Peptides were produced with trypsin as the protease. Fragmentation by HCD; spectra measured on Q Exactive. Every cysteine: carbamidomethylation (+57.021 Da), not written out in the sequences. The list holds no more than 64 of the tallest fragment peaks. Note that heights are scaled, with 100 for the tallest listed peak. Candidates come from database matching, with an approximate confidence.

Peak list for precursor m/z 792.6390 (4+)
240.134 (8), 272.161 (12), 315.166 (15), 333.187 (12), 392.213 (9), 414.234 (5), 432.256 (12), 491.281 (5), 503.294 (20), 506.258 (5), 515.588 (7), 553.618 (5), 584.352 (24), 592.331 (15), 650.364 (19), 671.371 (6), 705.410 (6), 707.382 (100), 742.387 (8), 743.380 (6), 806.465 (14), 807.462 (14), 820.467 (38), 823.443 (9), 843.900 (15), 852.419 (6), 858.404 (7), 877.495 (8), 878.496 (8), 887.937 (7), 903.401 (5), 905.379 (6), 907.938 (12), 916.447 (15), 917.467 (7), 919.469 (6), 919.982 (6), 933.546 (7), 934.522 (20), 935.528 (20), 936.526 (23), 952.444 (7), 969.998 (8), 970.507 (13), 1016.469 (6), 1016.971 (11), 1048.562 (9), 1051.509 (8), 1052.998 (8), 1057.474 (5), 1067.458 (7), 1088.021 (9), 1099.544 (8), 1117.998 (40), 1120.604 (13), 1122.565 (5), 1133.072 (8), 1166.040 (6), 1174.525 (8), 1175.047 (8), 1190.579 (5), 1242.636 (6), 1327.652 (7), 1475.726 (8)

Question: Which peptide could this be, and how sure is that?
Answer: SQVVKEGYTIHGNTGDQW[Dioxidation]SDLLGFAVASR [good, 90%]

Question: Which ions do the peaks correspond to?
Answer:
315.166	b3
333.187	y3
414.234	b4
432.256	y4
503.294	y5
650.364	y6
671.371	b6
707.382	y7
820.467	y8
843.900	b16^2
907.938	b17^2
933.546	y9
1016.971	b18^2
1117.998	b20^2
1166.040	b21-17^2
1242.636	b11

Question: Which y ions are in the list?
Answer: y3, y4, y5, y6, y7, y8 and y9.

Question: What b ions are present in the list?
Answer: b3, b4, b6, b11, b16, b17, b18 and b20.